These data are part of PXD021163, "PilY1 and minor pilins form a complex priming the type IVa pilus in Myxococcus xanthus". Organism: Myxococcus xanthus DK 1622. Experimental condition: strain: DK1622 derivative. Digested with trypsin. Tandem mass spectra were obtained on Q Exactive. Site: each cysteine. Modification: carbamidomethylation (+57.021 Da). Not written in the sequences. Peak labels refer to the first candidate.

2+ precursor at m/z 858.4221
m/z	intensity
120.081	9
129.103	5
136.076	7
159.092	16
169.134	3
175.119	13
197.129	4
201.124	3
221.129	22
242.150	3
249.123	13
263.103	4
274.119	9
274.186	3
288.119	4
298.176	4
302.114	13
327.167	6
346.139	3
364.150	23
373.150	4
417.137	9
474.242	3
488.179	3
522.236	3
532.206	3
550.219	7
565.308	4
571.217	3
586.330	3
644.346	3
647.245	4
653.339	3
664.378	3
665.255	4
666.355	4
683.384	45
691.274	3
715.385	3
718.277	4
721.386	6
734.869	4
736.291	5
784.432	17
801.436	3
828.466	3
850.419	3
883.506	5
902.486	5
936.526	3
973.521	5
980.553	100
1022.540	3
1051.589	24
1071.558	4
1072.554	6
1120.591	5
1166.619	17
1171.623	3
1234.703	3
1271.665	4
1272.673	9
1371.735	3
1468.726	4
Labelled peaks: 175.119 is y1, 586.330 is y6, 683.384 is y7, 784.432 is y8, 883.506 is y9, 980.553 is y10, 1051.589 is y11, 1166.619 is y12, 249.123 is b2, 364.150 is b3, 665.255 is b5, 736.291 is b6, 666.355 is y7-NH3, 346.139 is b3-H2O, 647.245 is b5-H2O, 718.277 is b6-H2O, 221.129 is a2, 169.134 is int(PV-CO), 197.129 is int(PV), 201.124 is int(VT), 263.103 is int(FD), 274.119 is int(DW-CO), 298.176 is int(PVT), 302.114 is int(DW), 373.150 is int(WDA), 417.137 is int(DWD), 488.179 is int(DWDA), 120.081 is imm F, 159.092 is imm W
Likeliest peptide: TFDWDAPVTPPATAAR (0.99)
Modified residues: none | Chemical formula: C78H114N20O24 | Theoretical neutral mass: 1714.8315 Da | Backbone bonds with an ion: 10 of 15 | Protein's organism: Myxococcus xanthus | Order taken from the database: T1-F2, P11-A15